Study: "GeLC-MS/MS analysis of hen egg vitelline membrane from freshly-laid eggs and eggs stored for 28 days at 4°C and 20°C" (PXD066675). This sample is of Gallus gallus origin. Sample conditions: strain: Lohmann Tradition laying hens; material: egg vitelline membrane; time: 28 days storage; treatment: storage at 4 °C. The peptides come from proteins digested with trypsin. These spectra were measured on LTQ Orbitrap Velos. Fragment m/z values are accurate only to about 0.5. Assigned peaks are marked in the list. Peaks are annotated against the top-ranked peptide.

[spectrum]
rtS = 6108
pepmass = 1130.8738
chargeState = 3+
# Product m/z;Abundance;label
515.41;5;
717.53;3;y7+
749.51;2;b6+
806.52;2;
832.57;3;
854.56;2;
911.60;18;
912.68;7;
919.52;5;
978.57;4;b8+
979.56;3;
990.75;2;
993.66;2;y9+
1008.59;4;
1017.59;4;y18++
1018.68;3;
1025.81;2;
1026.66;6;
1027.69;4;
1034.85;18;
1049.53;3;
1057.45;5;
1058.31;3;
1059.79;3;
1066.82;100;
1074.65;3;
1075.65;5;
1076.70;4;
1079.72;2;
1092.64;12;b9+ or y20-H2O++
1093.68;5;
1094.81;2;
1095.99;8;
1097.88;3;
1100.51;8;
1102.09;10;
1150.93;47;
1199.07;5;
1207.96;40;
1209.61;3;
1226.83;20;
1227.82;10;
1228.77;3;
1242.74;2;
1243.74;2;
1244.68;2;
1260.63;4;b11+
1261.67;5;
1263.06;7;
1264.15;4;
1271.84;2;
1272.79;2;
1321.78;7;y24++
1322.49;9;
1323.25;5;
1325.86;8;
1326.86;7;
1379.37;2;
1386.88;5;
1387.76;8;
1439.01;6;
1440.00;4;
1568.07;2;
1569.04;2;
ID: EVDYLETQNPAPPC(cam)VEVDEVLM(ox)EKQAATAK (prob. 60%)
Observed mass: 3389.600 Da